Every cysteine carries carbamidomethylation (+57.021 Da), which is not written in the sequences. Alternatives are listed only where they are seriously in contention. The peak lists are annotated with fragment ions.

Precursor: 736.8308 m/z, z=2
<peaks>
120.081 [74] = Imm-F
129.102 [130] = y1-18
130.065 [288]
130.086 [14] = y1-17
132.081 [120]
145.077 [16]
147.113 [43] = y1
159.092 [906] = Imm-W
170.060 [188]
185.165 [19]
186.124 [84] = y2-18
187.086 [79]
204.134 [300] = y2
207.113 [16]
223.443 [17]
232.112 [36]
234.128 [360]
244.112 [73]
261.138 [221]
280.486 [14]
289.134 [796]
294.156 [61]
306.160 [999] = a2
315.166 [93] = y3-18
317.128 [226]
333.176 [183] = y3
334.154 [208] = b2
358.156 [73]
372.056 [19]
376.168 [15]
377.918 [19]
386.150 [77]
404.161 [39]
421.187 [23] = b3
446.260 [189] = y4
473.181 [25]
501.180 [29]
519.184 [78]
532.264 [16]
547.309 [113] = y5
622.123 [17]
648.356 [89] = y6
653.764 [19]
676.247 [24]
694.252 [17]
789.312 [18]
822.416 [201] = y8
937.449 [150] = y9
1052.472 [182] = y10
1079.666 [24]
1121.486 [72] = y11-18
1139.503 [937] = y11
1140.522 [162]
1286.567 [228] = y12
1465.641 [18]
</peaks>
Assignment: WFSDDSSTTLEGK, 99%
Modified residues: none
Chemical formula: C64H93N15O25
Calculated mass: 1471.6467 Da
Precursor error: +0.2 ppm
From protein: Uncharacterized protein (NVIE_011380, A0A060HFH9)
Position in protein: 127-139
Observed mass: 1471.647 Da
Order taken from the database: none

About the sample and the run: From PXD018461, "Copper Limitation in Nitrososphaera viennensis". Source organism: Nitrososphaera viennensis EN76. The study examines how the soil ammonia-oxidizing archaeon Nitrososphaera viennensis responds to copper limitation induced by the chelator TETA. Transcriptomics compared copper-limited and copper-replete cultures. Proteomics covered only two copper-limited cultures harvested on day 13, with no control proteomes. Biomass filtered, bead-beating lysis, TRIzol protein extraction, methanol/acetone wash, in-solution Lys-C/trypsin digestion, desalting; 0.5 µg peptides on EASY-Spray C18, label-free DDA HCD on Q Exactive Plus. The sample: strain: EN76; material: cells; treatment: copper limitation (TETA chelator); time: 13 days; extract: TRIzol protein extract. The digesting enzyme was trypsin. Acquisition was done on Q Exactive Plus. The peak lists were processed by MaxQuant, which moves fragments of known charge to their 1+ m/z.